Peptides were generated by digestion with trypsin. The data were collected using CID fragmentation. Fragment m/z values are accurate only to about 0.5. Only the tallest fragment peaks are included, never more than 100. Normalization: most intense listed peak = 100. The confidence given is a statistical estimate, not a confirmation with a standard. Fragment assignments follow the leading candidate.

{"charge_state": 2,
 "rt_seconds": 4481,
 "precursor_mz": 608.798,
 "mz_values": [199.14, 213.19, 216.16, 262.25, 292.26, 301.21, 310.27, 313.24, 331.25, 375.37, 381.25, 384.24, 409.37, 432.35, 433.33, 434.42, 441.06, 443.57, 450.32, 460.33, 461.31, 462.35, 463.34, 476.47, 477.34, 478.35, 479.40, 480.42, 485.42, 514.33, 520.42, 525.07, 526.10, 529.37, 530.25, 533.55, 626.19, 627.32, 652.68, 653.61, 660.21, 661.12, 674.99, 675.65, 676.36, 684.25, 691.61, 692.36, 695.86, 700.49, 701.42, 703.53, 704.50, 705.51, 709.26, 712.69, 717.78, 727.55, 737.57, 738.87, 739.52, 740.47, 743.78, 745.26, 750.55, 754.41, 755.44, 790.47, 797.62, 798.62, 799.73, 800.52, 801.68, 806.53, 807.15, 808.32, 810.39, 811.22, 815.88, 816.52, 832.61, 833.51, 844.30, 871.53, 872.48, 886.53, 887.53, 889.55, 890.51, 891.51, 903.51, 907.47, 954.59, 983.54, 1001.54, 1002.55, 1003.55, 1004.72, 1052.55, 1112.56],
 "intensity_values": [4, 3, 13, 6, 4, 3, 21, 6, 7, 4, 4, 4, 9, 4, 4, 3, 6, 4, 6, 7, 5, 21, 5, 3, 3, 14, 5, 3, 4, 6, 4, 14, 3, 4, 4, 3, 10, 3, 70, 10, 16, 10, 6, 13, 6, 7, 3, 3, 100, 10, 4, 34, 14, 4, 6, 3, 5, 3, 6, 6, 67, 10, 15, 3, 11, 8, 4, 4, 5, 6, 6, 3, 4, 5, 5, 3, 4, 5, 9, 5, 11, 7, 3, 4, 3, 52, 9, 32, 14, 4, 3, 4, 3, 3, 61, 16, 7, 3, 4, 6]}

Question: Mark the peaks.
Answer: b2-NH3 at 199.14; b2 at 216.16; y2-H2O at 292.26; y2 at 310.27; b3-H2O at 313.24; b3 at 331.25; y3 at 409.37; a4 at 450.32; b4-H2O at 460.33; b4 at 478.35; b4 isotope at 479.40; y6 at 652.68; y6 isotope at 653.61; b7-NH3 at 692.36; y7 at 739.52; y7 isotope at 740.47; b8-H2O at 790.47; y8 at 886.53; y8 isotope at 887.53; b9-H2O at 889.55; b9 at 907.47; y9-H2O at 983.54; y9 at 1001.54; y9 isotope at 1002.55; b10-H2O at 1052.55

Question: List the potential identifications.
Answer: NTDFSGSVVYK
Match confidence: 99%
Other candidates: none close

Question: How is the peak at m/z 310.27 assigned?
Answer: What appears at m/z 310.27 is y2, namely the last 2 residues (YK), charge 1+.

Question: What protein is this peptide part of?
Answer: FecR protein domain-containing protein (Bd3031, Q6MIW4, Bdellovibrio bacteriovorus), residues 949 to 959.

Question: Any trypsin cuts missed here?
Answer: The peptide contains none.